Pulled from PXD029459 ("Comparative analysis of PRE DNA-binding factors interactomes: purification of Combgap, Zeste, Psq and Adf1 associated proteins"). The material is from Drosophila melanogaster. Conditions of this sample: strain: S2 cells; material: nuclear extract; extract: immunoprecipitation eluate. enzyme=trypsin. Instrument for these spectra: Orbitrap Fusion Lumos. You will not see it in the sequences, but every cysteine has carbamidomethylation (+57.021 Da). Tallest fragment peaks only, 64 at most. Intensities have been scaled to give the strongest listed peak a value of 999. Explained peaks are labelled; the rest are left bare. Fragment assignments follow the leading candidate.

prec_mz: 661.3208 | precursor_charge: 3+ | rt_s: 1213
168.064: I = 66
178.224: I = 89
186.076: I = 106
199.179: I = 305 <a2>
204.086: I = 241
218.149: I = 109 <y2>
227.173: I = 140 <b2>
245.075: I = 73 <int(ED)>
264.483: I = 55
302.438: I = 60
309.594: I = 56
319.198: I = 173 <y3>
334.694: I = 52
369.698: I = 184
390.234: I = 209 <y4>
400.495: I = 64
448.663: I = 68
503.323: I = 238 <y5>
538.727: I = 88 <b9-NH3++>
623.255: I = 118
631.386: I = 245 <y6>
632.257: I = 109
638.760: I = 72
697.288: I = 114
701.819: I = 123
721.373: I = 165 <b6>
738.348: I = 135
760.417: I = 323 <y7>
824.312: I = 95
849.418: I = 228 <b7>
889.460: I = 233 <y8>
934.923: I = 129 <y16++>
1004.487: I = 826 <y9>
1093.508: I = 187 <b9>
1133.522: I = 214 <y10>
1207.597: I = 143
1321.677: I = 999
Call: IIEHNNQEDEEQLATAK (prob. 99%)
Modifications: none | Chemical formula: C82H132N24O33 | Precursor mass error: +0.9 ppm | Taxon: Drosophila melanogaster | Residues the ladder does not order: E3-N6, A16-K17